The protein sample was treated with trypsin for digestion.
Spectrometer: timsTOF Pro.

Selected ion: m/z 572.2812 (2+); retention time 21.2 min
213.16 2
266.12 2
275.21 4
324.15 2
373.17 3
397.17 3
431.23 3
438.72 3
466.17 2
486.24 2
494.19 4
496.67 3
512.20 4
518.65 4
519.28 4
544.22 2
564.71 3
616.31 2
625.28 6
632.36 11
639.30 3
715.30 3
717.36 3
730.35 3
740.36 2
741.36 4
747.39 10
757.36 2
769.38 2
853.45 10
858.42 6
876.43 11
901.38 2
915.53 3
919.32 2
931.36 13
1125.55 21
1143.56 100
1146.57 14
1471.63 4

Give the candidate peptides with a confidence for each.
(-17.03)-QGVEDLEDKK (high)

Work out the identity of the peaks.
275.21 (y2), 519.28 (y4), 632.36 (y5), 747.39 (y6), 876.43 (y7), 438.72 (y7 2+), 397.17 (b4), 512.20 (b5), 625.28 (b6), 730.35 (y6-NH3), 858.42 (y7-H2O), 494.19 (b5-H2O), 1143.56 (precursor), 373.17 (internal EDK)

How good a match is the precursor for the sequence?
Calculated m/z: 572.2800; error: +2.0 ppm.

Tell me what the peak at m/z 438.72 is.
The peak at m/z 438.72 is the ion y7 2+, which here means the last 7 residues (EDLEDKK), charge 2+.